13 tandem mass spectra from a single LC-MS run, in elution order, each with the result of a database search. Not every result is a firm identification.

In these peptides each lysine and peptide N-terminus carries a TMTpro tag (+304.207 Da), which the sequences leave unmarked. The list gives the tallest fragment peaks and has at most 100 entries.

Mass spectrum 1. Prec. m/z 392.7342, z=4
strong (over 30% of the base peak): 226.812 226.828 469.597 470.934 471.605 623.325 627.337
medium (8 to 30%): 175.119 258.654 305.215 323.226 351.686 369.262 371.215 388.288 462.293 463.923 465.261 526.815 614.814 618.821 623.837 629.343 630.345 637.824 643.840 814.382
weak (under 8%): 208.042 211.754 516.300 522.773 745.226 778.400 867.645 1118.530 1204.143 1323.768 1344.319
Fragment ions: y1 +R = 175.12, y4 +QGR = 516.30, y4(2+) = 258.65, y6(2+) +GE = 351.69, b1(2+) +K = 369.26, b3(2+) +EG = 462.29, b4(2+) +E = 526.82, y3-NH3 = 371.22, y5-H2O = 627.34, y7-NH3 = 814.38, tag ion = 305.22
Likeliest peptide: KEGEQGRR - 90%
Modified residues: only the fixed ones; Formula: C53[13C]14H116N18[15N]4O20; Precursor error: -0.7 ppm; Bond coverage: 5 of 7; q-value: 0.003; Observed mass: 1566.908 Da; Order taken from the database: Q5-R7

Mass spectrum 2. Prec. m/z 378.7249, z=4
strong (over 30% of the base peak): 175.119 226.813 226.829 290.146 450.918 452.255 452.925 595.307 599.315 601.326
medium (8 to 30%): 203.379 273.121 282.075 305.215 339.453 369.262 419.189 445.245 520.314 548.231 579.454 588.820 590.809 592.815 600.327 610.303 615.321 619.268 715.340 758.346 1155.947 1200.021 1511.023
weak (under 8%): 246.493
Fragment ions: y1 +R = 175.12, y2 +D = 290.15, y3 +E = 419.19, y4 +E = 548.23, y5 +A = 619.27, b1(2+) +K = 369.26, y2-NH3 = 273.12, y6-NH3 = 758.35, tag ion = 305.22
Likeliest peptide: KRAEEDR - 99%
Modified residues: only the fixed ones; Formula: C51[13C]14H112N16[15N]4O20; Precursor error: -0.5 ppm; Bond coverage: 6 of 6; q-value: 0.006; Observed mass: 1510.870 Da; Order taken from the database: none

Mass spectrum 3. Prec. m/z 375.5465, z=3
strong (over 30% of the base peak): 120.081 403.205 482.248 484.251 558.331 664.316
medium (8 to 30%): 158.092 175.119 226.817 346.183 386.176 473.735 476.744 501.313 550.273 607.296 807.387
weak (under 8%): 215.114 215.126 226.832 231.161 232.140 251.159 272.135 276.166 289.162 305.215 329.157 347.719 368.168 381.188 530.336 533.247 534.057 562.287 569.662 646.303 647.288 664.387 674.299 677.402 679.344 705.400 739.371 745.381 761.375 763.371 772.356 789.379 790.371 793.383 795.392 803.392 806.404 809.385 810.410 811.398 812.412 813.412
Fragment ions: y1 +R = 175.12, y2 +G = 232.14, y3 +G = 289.16, y4 +G = 346.18, y5 +G = 403.21, y6 +F = 550.27, y7 +G = 607.30, y8 +G = 664.32, b1(2+) +R = 231.16, y1-NH3 = 158.09, y2-NH3 = 215.11, y3-NH3 = 272.14, y4-NH3 = 329.16, y5-NH3 = 386.18, y6-NH3 = 533.25, y8-NH3 = 647.29, b2-NH3 = 501.31, b2-NH3(2+) = 251.16, b3-NH3 = 558.33, b4-NH3 = 705.40, imm. F = 120.08, tag ion = 305.22
Likeliest peptide: RGGFGGGGR - 99%
Modified residues: only the fixed ones; Formula: C41[13C]7H78N16[15N]2O13; Precursor error: +0.5 ppm; Bond coverage: 8 of 8; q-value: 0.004; Observed mass: 1123.618 Da; Order taken from the database: none

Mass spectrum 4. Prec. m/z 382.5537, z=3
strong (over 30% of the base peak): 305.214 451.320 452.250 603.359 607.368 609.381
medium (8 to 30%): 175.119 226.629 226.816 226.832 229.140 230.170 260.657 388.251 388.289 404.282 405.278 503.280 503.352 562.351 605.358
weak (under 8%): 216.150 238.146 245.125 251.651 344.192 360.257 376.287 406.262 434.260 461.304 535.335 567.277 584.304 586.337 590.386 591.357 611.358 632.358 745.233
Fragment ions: nothing assigned
Likeliest peptide: none found
Observed mass: 1144.639 Da

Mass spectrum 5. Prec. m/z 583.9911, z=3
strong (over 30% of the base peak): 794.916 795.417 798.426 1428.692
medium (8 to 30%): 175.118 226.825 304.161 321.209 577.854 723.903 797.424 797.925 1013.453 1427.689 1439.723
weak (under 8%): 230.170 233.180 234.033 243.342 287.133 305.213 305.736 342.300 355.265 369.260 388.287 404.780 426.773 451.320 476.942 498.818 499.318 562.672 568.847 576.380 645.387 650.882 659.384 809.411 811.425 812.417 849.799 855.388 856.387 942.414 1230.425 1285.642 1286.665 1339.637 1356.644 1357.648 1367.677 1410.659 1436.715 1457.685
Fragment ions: y1 +R = 175.12, y2 +E = 304.16, y7 = 855.39, y8 +S = 942.41, y9 +A = 1013.45, b1(2+) +K = 369.26, b2(2+) +A = 404.78, b4(2+) +ST = 498.82, b6(2+) +GT = 577.85, b7(2+) +Y = 659.38, b8(2+) +E = 723.90, y2-NH3 = 287.13, b6-H2O(2+) = 568.85, tag ion = 305.21
Likeliest peptide: KASTGTYEER - 99%
Modified residues: only the fixed ones; Formula: C63[13C]14H126N16[15N]4O25; Precursor error: -2.2 ppm; Bond coverage: 8 of 9; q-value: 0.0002; Observed mass: 1748.951 Da; Order taken from the database: G5-T6

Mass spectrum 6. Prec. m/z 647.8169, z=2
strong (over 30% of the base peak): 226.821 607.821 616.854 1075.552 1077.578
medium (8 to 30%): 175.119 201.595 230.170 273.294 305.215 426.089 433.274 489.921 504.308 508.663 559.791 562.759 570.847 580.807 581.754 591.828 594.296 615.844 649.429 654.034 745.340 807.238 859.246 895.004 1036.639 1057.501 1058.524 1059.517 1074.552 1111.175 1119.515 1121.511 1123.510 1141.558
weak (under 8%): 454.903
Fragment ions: nothing assigned
Likeliest peptide: no reliable match
Observed mass: 1293.619 Da

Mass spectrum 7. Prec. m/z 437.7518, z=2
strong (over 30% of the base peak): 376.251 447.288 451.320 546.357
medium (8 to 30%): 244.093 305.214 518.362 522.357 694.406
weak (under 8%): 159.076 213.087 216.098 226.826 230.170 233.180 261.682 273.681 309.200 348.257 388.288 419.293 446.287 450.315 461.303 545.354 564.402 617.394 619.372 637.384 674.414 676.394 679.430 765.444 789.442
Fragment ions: nothing assigned
Likeliest peptide: unknown
Observed mass: 873.489 Da
A peptide near this m/z would explain some peaks: AAVAGDAK, charge 3, m/z 437.60; its peaks: b2 = 447.29, y1 = 451.32, y2 = 522.36, b3 = 546.36, b4 = 617.39, y3 = 637.38, b5 = 674.41, y4 = 694.41, y5 = 765.44, b6 = 789.44

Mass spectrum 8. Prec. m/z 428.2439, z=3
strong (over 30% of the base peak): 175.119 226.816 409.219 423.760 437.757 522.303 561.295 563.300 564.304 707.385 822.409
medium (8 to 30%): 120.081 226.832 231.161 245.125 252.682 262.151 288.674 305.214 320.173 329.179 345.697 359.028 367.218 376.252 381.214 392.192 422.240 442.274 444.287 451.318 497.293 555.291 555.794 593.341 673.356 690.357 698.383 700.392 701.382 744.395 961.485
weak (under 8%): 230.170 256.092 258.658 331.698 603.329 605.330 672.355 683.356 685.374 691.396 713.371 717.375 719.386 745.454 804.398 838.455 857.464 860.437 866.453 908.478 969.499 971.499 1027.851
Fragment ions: y1 +R = 175.12, y2 +S = 262.15, y3 +F = 409.22, y4 +L = 522.30, y5 +A = 593.34, y6 +N = 707.39, y7 +D = 822.41, b1(2+) +R = 231.16, b2(2+) +D = 288.67, b3(2+) +N = 345.70, b4(2+) +A = 381.21, b5(2+) +L = 437.76, y2-NH3 = 245.13, y3-NH3 = 392.19, y6-NH3 = 690.36, y7-H2O = 804.40, b3-NH3 = 673.36, b4-NH3 = 744.40, parent-H2O(3+) = 422.24, imm. F = 120.08, tag ion = 305.21
Likeliest peptide: RDNALFSR - 99%
Modified residues: only the fixed ones; Formula: C49[13C]7H92N16[15N]2O16; Precursor error: -1.2 ppm; Bond coverage: 7 of 7; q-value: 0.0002; Observed mass: 1281.710 Da; Order taken from the database: none

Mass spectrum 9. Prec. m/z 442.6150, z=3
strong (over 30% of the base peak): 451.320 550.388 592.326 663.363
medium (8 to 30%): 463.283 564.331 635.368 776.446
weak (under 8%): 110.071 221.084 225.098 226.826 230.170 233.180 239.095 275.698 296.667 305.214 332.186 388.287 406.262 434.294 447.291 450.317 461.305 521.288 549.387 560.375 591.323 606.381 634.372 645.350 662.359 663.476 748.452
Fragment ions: y1 +K = 451.32, y2 +V = 550.39, y2(2+) = 275.70, y3 +L = 663.48, b1 +T = 406.26, b2 +G = 463.28, b3 +E = 592.33, b4 +A = 663.36, b5 +L = 776.45, y1-NH3 = 434.29, b4-H2O = 645.35, a3 = 564.33, a4 = 635.37, a5 = 748.45, tag ion = 305.21
Likeliest peptide: TGEALVK - 95%
Modified residues: only the fixed ones; Formula: C47[13C]14H106N10[15N]4O17; Precursor error: +1.5 ppm; Bond coverage: 6 of 6; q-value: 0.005; Observed mass: 1324.823 Da; Order taken from the database: none

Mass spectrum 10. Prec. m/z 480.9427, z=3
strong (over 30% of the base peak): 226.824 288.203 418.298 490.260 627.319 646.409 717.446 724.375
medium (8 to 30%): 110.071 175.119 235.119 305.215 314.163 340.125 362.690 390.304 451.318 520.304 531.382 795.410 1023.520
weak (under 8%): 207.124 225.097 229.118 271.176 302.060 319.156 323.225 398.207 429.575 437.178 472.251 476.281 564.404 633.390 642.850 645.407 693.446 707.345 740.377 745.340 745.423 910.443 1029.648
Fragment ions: y1 +R = 175.12, y2 +L = 288.20, y4 +SD = 490.26, y5 +H = 627.32, y5(2+) = 314.16, y6 +P = 724.38, y6(2+) = 362.69, y7 +A = 795.41, y7(2+) = 398.21, y8 +D = 910.44, y9 +L = 1023.52, b1 +I = 418.30, b2 +L = 531.38, b3 +D = 646.41, b4 +A = 717.45, b6(2+) +PH = 476.28, y2-NH3 = 271.18, y4-H2O = 472.25, y6-NH3 = 707.35, a1 = 390.30, int PH-CO = 207.12, int HS = 225.10, int LD = 229.12, int PH = 235.12, int HSD = 340.13, int PHSD = 437.18, imm. H = 110.07, tag ion = 305.22
Likeliest peptide: ILDAPHSDLR - 99%
Modified residues: only the fixed ones; Formula: C57[13C]7H106N16[15N]2O19; Precursor error: +0.4 ppm; Bond coverage: 8 of 9; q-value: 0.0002; Observed mass: 1439.806 Da; Order taken from the database: S7-D8

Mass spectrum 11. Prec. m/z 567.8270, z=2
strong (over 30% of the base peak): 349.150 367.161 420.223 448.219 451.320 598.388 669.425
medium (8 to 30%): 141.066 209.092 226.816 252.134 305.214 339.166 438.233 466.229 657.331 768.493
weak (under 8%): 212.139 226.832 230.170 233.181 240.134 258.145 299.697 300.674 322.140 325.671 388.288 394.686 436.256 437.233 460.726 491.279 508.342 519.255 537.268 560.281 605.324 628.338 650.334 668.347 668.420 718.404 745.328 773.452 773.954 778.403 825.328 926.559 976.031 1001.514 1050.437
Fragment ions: nothing assigned
Likeliest peptide: no confident match
Observed mass: 1133.639 Da

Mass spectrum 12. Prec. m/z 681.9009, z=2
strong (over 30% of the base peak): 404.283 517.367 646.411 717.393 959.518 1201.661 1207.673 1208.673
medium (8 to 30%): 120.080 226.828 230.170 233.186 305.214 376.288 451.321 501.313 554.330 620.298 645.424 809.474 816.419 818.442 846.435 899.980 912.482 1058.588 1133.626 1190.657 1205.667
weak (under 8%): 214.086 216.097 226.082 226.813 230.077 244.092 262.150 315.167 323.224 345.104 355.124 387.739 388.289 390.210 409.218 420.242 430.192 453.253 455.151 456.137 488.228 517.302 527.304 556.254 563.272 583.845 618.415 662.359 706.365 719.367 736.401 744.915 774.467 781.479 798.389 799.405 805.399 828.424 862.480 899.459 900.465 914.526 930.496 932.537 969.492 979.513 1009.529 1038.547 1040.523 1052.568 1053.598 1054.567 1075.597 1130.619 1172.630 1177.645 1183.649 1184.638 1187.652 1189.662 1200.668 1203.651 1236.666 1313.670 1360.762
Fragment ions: nothing assigned
Likeliest peptide: none found
Observed mass: 1361.787 Da
A peptide near this m/z would explain some peaks: VLQEGTFM(+15.99)PVGATESR, charge 3, m/z 681.36; its peaks: y2 = 262.15, b2 = 517.37, y6 = 620.30, b3 = 645.42, y7 = 719.37, b4 = 774.47, y8 = 816.42, b6 = 932.54

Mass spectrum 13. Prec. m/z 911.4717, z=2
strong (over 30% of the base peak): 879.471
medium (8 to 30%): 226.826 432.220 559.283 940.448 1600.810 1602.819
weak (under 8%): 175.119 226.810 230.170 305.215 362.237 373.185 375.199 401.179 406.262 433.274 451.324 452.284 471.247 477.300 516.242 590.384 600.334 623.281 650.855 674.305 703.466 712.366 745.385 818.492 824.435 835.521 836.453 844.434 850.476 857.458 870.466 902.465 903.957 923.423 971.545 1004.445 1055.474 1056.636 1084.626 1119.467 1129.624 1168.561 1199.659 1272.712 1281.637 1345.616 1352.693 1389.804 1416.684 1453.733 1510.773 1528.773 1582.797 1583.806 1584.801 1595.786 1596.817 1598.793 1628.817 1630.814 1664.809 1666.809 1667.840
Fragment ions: nothing assigned
Likeliest peptide: unknown
Observed mass: 1820.929 Da

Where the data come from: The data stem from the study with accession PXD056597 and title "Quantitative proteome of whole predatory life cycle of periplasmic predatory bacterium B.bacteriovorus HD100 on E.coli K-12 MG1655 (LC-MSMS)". The analysed material came from Bdellovibrio bacteriovorus HD100. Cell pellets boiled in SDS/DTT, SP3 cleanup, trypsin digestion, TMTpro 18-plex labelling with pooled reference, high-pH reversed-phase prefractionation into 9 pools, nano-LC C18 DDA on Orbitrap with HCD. Experimental condition: strain: HD100 and K-12 MG1655; material: cell pellet; genotype: wild type; medium: Ca/HEPES buffer. Digestion enzyme: trypsin. Spectrometer: Orbitrap Fusion Lumos.